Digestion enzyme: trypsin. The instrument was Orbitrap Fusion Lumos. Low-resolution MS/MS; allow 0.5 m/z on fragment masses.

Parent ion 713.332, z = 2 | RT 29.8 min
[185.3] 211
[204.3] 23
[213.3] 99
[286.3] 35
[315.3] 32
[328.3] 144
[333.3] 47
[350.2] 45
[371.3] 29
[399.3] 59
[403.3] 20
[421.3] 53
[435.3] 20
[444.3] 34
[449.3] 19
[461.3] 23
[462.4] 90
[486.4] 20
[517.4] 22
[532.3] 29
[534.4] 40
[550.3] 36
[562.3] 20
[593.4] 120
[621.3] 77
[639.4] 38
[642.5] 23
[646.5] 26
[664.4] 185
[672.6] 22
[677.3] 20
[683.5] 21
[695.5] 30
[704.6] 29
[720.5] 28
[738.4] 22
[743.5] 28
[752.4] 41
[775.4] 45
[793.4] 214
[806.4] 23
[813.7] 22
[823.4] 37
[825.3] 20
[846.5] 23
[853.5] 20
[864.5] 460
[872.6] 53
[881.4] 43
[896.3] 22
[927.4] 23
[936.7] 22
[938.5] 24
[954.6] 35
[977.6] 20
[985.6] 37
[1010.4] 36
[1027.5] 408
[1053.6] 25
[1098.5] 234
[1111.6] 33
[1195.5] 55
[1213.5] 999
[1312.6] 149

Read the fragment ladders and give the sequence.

The 2+ precursor at m/z 713.332 corresponds to a neutral mass of 1424.649 Da.

In the y series, reading runs from the C-terminus and begins at water plus a proton (19.018):
y2 204.3: +185.3 = a gap that fits A + N, or G + K/Q (order open)
y3 333.3: +129.0 = E
y4 462.4: +129.1 = E
y5 593.4: +131.0 = M
y6 664.4: +71.0 = A
y7 793.4: +129.0 = E
y8 864.5: +71.1 = A
y9 1027.5: +163.0 = Y
y10 1098.5: +71.0 = A
y11 1213.5: +115.0 = D
y12 1312.6: +99.1 = V
The last y ion falls 113.1 short of MH+, which corresponds to L/I

Start at 1.007 (a proton) and follow the b series from the N-terminus:
b2 213.3: +212.3 = a gap that fits D + P, or L/I + V (order open)
b3 328.3: +115.0 = D
b4 399.3: +71.0 = A
b5 562.3: +163.0 = Y

That gives LVDAYAEAMEE<185.3>; these steps do not settle the rest. Any L could be I.

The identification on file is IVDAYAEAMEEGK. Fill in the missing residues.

185.3: GK, 185.116 by calculation
Calculated mass 1424.649 Da; observed 1424.649 Da.

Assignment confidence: 0.99
Fragment assignments: a2 185.3, y2 204.3, b2 213.3, y3-H2O 315.3, b3 328.3, y3 333.3, a4 371.3, b4 399.3, y4-H2O 444.3, y4 462.4, a5 534.4, b5 562.3, y5 593.4, y6-H2O 646.5, y6 664.4, precursor-H2O^2 704.6, y7-H2O 775.4, y7 793.4, y8-H2O 846.5, y8 864.5, y9-NH3 1010.4, y9 1027.5, y10 1098.5, y11-H2O 1195.5, y11 1213.5, y12 1312.6